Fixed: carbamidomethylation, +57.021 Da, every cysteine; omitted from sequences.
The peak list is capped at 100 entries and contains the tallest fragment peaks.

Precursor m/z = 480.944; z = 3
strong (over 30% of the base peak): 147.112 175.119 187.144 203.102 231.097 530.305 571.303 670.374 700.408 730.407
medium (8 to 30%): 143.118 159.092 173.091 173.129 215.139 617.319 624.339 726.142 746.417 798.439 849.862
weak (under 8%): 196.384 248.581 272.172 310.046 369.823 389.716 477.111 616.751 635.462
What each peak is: 175.12 is y1 +R; 530.31 is y4 +NQL; 700.41 is y6 +GL; 571.30 is b5; 670.37 is b6 +V; 798.44 is b8 +AG
Best match: KVEVDVAGLNQLR
Match confidence: near certain
Molecular formula: C62H109N19O20 | Monoisotopic mass: 1439.8096 Da | Explained intensity: 40% | Cleavages seen: 6 of 12 | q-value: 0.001 | Measured neutral mass: 1439.810 Da | Order not shown by the fragments: K1-D5, N10-L12

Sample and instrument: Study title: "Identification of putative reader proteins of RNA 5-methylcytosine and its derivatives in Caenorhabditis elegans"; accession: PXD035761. Taxonomy: Caenorhabditis elegans. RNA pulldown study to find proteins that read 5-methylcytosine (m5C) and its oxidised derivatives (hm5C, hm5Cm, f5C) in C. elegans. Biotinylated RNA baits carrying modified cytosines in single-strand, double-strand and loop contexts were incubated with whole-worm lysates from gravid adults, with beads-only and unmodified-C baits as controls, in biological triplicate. The protease used was trypsin. The measurements were made on Q Exactive. Where isotope peaks gave a fragment's charge, it was converted to its singly charged m/z.